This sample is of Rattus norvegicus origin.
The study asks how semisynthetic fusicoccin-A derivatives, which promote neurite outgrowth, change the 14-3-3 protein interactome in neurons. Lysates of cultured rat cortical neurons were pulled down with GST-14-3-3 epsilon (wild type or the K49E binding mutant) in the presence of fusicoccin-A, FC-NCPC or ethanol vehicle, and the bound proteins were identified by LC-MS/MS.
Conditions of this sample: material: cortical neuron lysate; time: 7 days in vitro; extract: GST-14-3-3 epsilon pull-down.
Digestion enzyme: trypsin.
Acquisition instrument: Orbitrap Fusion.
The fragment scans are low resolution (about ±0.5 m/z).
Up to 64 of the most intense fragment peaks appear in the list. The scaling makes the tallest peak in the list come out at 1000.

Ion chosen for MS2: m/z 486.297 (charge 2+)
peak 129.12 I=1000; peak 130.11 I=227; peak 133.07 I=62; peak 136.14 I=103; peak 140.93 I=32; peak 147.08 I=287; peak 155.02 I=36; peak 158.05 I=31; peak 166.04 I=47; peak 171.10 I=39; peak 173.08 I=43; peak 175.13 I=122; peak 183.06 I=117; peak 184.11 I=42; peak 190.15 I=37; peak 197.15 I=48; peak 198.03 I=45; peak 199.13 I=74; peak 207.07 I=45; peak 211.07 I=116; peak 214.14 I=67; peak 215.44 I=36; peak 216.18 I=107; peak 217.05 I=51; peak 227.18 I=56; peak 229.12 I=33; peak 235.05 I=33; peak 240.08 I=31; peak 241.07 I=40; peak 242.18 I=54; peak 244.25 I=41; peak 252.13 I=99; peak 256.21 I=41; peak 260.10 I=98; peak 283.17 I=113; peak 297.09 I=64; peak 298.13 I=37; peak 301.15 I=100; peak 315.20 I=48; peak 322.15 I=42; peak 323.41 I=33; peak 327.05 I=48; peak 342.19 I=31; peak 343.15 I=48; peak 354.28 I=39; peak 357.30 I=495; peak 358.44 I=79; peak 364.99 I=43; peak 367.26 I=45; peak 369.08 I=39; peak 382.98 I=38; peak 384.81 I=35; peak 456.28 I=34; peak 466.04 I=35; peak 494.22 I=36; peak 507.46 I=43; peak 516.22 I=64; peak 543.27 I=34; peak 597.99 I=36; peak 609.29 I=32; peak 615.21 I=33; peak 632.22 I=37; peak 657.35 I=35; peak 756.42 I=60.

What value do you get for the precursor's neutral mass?
M = (m/z − 1.00728) × 2 = 970.579 Da.

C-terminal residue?
It is lysine (K).

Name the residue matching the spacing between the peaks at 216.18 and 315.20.
gap=99.02; residue=valine (V); residue mass=99.07

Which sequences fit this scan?
SKVNSVPLK
Est. probability: 0.99
Other contenders: -

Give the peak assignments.
- y1-H2O, 129.12
- y1, 147.08
- b2-NH3, 199.13
- b2, 216.18
- y2-H2O, 242.18
- y2, 260.10
- b3-H2O, 297.09
- b3, 315.20
- y3, 357.30
- y3 13C, 358.44
- y4, 456.28
- b5, 516.22
- y5, 543.27
- y6, 657.35
- y7, 756.42

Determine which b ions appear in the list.
b2, b3 and b5.